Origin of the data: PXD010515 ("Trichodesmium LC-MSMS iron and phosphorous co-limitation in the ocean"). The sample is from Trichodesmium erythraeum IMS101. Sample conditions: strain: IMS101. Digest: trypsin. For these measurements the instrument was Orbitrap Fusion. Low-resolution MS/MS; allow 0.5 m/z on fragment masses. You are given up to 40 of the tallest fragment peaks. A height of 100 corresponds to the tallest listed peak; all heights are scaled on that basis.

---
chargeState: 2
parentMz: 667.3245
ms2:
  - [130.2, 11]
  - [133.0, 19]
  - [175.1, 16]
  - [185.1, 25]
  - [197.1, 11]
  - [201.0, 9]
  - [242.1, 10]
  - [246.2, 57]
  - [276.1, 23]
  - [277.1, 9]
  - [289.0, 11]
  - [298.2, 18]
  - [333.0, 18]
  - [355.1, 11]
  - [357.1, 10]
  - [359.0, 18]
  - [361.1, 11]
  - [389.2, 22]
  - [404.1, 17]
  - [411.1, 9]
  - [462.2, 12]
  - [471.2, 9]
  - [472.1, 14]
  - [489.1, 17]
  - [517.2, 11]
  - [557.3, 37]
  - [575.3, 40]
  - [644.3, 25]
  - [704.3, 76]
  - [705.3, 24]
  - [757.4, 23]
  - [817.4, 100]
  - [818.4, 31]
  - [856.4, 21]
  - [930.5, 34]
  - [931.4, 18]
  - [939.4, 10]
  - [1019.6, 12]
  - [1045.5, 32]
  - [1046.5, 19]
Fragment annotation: 817.4 y(7), 704.3 y(6), 246.2 y(2), 575.3 y(5), 557.3 y(5)-H2O, 930.5 y(8), 1045.5 y(9), 818.4 y(7)+i, 705.3 y(6)+i, 1046.5 y(9)+i, 931.4 y(8)+i, 404.1 b(4), 489.1 a(5), 175.1 y(1), 462.2 y(4), 517.2 b(5), 289.0 b(3), 361.1 y(3)
Sequence: AGC[+57.0215]DLLELTDAR [0.99]
Modifications: carbamidomethylation on C3; Chemical formula: C54H92N16O21S; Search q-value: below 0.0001; Species: Trichodesmium erythraeum; Neutral mass: 1332.634 Da